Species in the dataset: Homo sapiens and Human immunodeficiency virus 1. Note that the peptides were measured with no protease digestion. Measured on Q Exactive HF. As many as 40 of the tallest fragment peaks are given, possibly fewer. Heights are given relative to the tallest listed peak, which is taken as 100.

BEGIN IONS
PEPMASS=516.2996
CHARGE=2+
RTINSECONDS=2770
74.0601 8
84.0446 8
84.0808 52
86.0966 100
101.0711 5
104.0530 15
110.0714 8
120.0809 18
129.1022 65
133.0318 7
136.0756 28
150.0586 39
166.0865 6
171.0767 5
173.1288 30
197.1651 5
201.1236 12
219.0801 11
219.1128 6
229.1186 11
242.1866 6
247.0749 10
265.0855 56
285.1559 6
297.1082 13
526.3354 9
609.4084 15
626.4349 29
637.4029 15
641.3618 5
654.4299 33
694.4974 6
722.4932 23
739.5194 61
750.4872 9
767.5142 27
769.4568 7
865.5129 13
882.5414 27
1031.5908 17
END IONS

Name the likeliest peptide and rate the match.
1. KIKGNILDM (confident, 99%)

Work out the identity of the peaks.
150.0586 y(1)
265.0855 y(2)
242.1866 b(2)
654.4299 b(6)
767.5142 b(7)
882.5414 b(8)
247.0749 y(2)-H2O
637.4029 b(6)-NH3
750.4872 b(7)-NH3
865.5129 b(8)-NH3
626.4349 a(6)
739.5194 a(7)
1031.5908 precursor
201.1236 int LD-CO
229.1186 int LD
285.1559 int GNI
84.0808 imm K-NH3
86.0966 imm L/I
104.0530 imm M